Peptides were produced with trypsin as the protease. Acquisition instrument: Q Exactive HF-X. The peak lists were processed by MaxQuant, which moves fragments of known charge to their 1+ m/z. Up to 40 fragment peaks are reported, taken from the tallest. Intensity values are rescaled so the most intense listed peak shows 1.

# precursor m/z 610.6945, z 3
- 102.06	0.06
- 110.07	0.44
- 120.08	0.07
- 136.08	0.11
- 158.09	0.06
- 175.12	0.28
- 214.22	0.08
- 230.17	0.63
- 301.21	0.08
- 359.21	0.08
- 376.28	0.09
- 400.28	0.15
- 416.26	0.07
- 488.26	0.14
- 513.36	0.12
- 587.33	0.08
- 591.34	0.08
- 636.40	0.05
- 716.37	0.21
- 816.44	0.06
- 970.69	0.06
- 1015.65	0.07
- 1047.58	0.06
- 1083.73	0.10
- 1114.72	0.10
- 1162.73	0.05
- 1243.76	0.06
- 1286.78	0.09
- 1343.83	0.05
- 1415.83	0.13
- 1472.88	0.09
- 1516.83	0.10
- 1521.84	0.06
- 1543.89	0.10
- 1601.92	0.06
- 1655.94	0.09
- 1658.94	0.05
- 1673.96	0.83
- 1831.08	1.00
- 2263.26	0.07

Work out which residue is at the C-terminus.
R, that is, arginine.

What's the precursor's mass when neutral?
1829.062 Da, obtained as 3 × (m/z − 1.00728).

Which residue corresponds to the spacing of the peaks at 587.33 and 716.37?
The distance between the peaks is 129.04, which fits the residue mass of glutamate (E), 129.04.

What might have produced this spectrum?
- (+229.16)-EEVEVLK(+229.16)EQIR (firm)

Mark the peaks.
230.17 → tag ion
175.12 → y1
716.37 → b4
488.26 → b2
1114.72 → y7
359.21 → b1
587.33 → b3
416.26 → y3
1015.65 → y6
102.06 → immonium E
1243.76 → y8
158.09 → y1-NH3

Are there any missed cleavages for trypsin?
Yes, 1: after K7.

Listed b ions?
b1, b2, b3 and b4.

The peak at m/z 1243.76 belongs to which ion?
At m/z 1243.76: y8, corresponding to the last 8 residues (EVLKEQIR), charge 1+.